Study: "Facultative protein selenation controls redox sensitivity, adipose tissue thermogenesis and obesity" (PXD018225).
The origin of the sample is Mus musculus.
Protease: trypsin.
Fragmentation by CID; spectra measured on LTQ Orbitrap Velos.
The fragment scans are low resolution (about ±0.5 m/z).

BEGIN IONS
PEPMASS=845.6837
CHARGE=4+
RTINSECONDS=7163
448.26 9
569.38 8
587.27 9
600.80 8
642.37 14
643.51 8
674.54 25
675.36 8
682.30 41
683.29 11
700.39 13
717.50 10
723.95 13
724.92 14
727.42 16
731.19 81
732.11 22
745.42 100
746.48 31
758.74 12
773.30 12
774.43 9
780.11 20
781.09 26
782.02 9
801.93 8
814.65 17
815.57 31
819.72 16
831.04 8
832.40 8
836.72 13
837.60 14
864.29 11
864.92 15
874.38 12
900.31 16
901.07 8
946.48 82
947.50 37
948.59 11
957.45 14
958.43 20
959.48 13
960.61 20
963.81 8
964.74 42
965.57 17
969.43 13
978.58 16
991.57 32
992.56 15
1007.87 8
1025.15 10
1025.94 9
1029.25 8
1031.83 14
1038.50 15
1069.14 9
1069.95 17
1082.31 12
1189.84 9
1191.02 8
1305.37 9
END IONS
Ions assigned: 448.26: y4; 642.37: y6; 773.30: y7; 874.38: y8; 1305.37: y12; 960.61: y18²⁺; 674.54: b9²⁺; 731.19: b10²⁺; 900.31: b14²⁺; 964.74: b15²⁺; 1038.50: b16²⁺; 1007.87: y19-H2O²⁺; 1029.25: b16-H2O²⁺
Leading candidate: [TMT6plex]-FR[Methyl]LNFLSPELPAVAEFSTNETMGHSADR
Conf.: 25%
Could also be: [TMT6plex]-FRLNFLSPE[Methyl]LPAVAEFSTNETMGHSADR [10%]
These differ only in where the modification sits.